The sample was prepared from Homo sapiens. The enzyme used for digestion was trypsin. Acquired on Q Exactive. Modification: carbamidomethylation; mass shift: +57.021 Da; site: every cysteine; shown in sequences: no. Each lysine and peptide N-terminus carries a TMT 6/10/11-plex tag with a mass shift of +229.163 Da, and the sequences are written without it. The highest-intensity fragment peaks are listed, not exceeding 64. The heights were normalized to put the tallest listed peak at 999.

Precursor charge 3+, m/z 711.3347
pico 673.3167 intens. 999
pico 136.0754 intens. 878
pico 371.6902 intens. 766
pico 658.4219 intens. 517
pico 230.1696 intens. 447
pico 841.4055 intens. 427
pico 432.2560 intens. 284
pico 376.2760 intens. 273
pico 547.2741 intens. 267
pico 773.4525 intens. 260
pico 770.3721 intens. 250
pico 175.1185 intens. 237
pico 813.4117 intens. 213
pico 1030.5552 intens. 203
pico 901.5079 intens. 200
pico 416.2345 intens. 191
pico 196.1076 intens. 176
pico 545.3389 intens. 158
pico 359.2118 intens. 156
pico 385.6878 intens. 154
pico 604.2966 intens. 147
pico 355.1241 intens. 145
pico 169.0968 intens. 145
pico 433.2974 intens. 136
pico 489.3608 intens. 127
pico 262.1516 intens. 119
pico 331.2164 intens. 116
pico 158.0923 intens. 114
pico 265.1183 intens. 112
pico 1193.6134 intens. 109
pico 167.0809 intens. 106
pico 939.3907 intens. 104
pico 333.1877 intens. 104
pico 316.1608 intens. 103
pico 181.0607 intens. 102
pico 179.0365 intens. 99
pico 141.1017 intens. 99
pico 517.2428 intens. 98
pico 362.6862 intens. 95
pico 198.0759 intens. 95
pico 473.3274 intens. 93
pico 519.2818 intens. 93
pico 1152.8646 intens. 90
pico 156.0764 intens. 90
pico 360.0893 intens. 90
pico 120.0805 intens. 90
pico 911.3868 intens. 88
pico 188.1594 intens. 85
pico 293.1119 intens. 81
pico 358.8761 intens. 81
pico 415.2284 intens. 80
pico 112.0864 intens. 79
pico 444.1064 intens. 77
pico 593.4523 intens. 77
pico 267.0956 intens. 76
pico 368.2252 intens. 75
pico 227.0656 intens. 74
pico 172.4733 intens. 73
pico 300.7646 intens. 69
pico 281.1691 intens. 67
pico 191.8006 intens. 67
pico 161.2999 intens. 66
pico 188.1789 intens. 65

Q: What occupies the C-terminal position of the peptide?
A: Residue: arginine (R).

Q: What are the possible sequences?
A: EGMGS[Phospho]PAYEQDLIVASR 99%

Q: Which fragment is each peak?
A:
ion	m/z
immonium R-NH3	112.0864
immonium Y	136.0754
int. PA-CO	141.1017
y1-NH3	158.0923
int. PA	169.0968
y1	175.1185
cleaved tag	230.1696
y2	262.1516
int. YE-CO	265.1183
int. YE	293.1119
y3-NH3	316.1608
a1	331.2164
y3	333.1877
b1	359.2118
y4-NH3	415.2284
b2	416.2345
y4	432.2560
a3	519.2818
y5	545.3389
b3	547.2741
b4	604.2966
y6	658.4219
b5-H3PO4	673.3167
b6-H3PO4	770.3721
y7	773.4525
b7-H3PO4	841.4055
y8	901.5079
a7	911.3868
b7	939.3907
y9	1030.5552
y10	1193.6134

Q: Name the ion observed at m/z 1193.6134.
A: The peak at m/z 1193.6134 belongs to y10, i.e. the last 10 residues (YEQDLIVASR), charge 1+.